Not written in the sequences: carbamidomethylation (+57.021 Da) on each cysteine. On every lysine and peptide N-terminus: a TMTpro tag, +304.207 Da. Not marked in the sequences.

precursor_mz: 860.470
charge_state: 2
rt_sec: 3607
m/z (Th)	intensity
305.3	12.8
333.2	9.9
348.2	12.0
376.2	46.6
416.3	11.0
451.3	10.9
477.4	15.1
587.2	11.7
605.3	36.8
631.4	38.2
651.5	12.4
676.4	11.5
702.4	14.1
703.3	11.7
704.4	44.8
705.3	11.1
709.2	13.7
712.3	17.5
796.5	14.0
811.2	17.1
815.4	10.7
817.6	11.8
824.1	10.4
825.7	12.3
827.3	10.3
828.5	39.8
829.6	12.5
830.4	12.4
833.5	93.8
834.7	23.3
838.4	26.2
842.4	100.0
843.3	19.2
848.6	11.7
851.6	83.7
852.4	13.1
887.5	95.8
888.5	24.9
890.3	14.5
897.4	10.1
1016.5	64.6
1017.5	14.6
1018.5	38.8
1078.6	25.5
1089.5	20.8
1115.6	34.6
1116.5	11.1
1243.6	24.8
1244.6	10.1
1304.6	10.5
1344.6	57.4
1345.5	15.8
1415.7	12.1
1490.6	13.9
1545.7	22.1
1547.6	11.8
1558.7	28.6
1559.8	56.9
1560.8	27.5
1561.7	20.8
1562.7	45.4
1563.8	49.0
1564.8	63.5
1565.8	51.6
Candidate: ATQVEGQATNLQR
Assignment confidence: secure, 99%
Elemental formula: C65[13C]7H123N21[15N]2O25
Intensity explained: 53%
Bond coverage: 10 of 12
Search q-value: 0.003
Source protein: Junction plakoglobin (JUP, P14923)
Protein positions: 103-115
Species: Homo sapiens
Neutral mass: 1718.925 Da
Cleavage: one end was not made by the enzyme
What each peak is:
- 348.2: a1
- 376.2: b1
- 416.3: y3
- 477.4: b2
- 587.2: b3-H2O
- 605.3: b3
- 631.4: y5
- 676.4: a4
- 702.4: y6
- 704.4: b4
- 705.3: b4 isotope
- 815.4: b5-H2O
- 830.4: y7
- 833.5: b5
- 834.7: b5 isotope
- 851.6: precursor-H2O++
- 887.5: y8
- 888.5: y8 isotope
- 1016.5: y9
- 1017.5: y9 isotope
- 1018.5: b7
- 1089.5: b8
- 1115.6: y10
- 1116.5: y10 isotope
- 1243.6: y11
- 1244.6: y11 isotope
- 1304.6: b10
- 1344.6: y12
- 1345.5: y12 isotope
- 1545.7: b12

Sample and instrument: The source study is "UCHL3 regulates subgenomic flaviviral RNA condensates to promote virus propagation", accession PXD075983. Biological source: Homo sapiens. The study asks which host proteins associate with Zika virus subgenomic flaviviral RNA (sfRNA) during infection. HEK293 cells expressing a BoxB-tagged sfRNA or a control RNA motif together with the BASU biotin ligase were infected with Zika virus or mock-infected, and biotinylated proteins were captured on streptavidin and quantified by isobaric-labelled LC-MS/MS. The sample: strain: HEK293; material: streptavidin pulldown of cell lysate; extract: biotinylated proteins (BASU proximity labelling, streptavidin enrichment); mixed conditions: ZIKV sfRNA-BoxB or control RNA motif, Zika virus or mock infection. Protein digestion was performed with trypsin. Spectra were recorded on Q Exactive HF using CID fragmentation. The fragment scans are low resolution (about ±0.5 m/z).